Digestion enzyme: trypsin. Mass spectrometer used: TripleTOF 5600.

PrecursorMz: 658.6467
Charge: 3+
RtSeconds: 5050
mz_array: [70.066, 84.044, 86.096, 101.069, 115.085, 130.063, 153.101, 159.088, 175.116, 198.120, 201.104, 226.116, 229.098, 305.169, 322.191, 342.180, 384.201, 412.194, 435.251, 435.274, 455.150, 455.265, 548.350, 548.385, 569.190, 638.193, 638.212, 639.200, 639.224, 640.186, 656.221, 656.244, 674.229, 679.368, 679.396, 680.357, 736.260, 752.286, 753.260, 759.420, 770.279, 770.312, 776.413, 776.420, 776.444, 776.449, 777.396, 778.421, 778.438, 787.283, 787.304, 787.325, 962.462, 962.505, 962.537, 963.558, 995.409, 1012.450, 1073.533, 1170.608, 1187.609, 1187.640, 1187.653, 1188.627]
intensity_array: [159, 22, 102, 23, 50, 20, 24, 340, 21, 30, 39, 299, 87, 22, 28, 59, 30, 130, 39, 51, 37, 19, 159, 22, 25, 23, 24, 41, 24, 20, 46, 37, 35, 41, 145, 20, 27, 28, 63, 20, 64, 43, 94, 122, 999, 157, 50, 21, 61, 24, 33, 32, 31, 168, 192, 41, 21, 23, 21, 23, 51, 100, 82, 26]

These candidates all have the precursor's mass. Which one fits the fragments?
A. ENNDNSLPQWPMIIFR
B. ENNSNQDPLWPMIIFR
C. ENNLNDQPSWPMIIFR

A = ENNDNSLPQWPMIIFR.

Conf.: secure, 99%
Assigned peaks: Imm-P at 70.066 | Imm-E-H2O at 84.044 | Imm-L/I at 86.096 | Imm-Q at 101.069 | y1 at 175.116 | y2-NH3 at 305.169 | y2 at 322.191 | internal PMI at 342.180 | internal PQW at 412.194 | y3 at 435.274 | b4-H2O at 455.150 | internal PMII at 455.265 | y4 at 548.350 | b5-H2O at 569.190 | b6-H2O at 656.221 | b6 at 674.229 | y5 at 679.396 | y6-NH3 at 759.420 | b7-NH3 at 770.279 | y6 at 776.449 | b7 at 787.325 | y7 at 962.537 | b9-NH3 at 995.409 | b9 at 1012.450 | y8-NH3 at 1073.533 | y9-NH3 at 1170.608 | y9 at 1187.640 | y9 M+1 at 1188.627